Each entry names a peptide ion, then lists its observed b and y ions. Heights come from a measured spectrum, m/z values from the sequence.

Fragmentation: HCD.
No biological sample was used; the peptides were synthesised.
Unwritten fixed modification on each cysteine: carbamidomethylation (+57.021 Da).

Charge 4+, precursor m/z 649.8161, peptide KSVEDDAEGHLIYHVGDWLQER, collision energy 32
175.119|233 (y1)
216.134|69 (b2)
432.214|195 (b12^3)
432.220|195 (y3)
501.754|98 (y8^2)
532.255|179 (b14^3)
534.733|333 (b10^2)
545.304|260 (y4)
555.955|119 (y13^3)
565.278|105 (b15^3)
570.283|181 (y9^2)
574.962|109 (y14^3)
591.275|285 (b11^2)
622.627|117 (b17^3)
647.817|286 (b12^2)
651.815|129 (y10^2)
674.299|91 (b6)
708.357|235 (y11^2)
729.349|343 (b13^2)
731.383|434 (y5)
745.336|183 (b7)
761.354|131 (y19^3)
764.899|234 (y12^2)
794.377|207 (y20^3)
797.878|165 (b14^2)
833.428|450 (y13^2)
846.410|236 (y6)
847.413|131 (b15^2)
861.939|245 (y14^2)
903.432|999 (y7)
1002.500|360 (y8)
1077.006|129 (y18^2)
1139.559|133 (y9)
1141.527|106 (y19^2)

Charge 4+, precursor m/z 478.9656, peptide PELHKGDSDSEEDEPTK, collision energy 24
147.113|123 (y1)
173.110|75 (y3^2)
227.103|98 (b2)
248.160|112 (y2)
295.145|60 (y5^2)
303.174|16 (b5^2)
327.154|88 (b9^3)
340.187|42 (b3)
345.213|739 (y3)
356.165|119 (b10^3)
359.666|66 (y6^2)
389.198|29 (b7^2)
399.179|128 (b11^3)
424.188|22 (y7^2)
432.714|45 (b8^2)
442.193|48 (b12^3)
467.704|25 (y8^2)
474.256|157 (y4)
477.246|52 (b4)
480.536|81 (b13^3)
490.228|541 (b9^2)
533.744|999 (b10^2)
589.283|912 (y5)
598.265|956 (b11^2)
662.786|258 (b12^2)
718.325|657 (y6)
720.300|281 (b13^2)
784.821|45 (b14^2)
847.368|48 (y7)

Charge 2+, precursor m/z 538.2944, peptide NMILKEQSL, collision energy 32
132.102|483 (y1)
219.134|499 (y2)
246.091|798 (b2)
359.175|357 (b3)
481.273|187 (y8^2)
604.330|487 (y5)
717.414|999 (y6)
830.498|496 (y7)
944.487|189 (b8)

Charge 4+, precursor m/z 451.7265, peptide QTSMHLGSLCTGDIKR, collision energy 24
175.119|107 (y1)
208.653|367 (y3^2)
230.114|21 (b2)
266.166|19 (y4^2)
294.677|83 (y5^2)
303.214|127 (y2)
321.508|29 (y8^3)
345.201|191 (y6^2)
407.220|90 (y11^3)
416.298|160 (y3)
425.216|719 (y7^2)
452.907|559 (y12^3)
478.237|20 (b9^2)
481.758|196 (y8^2)
496.587|257 (y13^3)
525.274|243 (y9^2)
525.597|999 (y14^3)
531.325|170 (y4)
553.785|845 (y10^2)
559.280|356 (y15^3)
585.245|61 (b5)
588.346|440 (y5)
610.327|435 (y11^2)
678.856|144 (y12^2)
689.394|437 (y6)
849.425|165 (y7)

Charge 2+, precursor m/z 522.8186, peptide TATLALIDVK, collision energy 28
147.113|104 (y1)
173.092|868 (b2)
246.181|427 (y2)
274.140|364 (b3)
329.710|5 (y6^2)
361.208|168 (y3)
386.252|52 (y7^2)
387.224|51 (b4)
436.776|125 (y8^2)
458.261|63 (b5)
472.295|9 (y9^2)
474.292|197 (y4)
571.345|27 (b6)
587.376|365 (y5)
658.413|999 (y6)
684.429|6 (b7)
771.497|393 (y7)
799.456|7 (b8)
872.545|807 (y8)
943.582|51 (y9)

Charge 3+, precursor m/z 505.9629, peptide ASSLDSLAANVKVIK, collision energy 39
147.113|481 (y1)
159.076|480 (b2)
246.108|59 (b3)
260.197|318 (y2)
293.718|18 (y5^2)
350.739|46 (y6^2)
359.265|245 (y3)
386.258|142 (y7^2)
421.777|233 (y8^2)
474.219|20 (b5)
478.319|138 (y9^2)
487.360|408 (y4)
521.835|88 (y10^2)
579.348|131 (y11^2)
586.429|180 (y5)
700.472|359 (y6)
771.509|785 (y7)
842.546|999 (y8)
955.630|159 (y9)
1042.662|145 (y10)
1157.689|164 (y11)

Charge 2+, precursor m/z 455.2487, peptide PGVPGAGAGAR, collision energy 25
155.081|337 (b2)
175.119|25 (y1)
254.150|417 (b3)
328.677|328 (y8^2)
351.203|18 (b4)
378.212|60 (y9^2)
408.224|12 (b5)
431.236|32 (y5)
479.261|14 (b6)
502.273|12 (y6)
559.295|74 (y7)
656.347|999 (y8)
755.416|18 (y9)
812.437|53 (y10)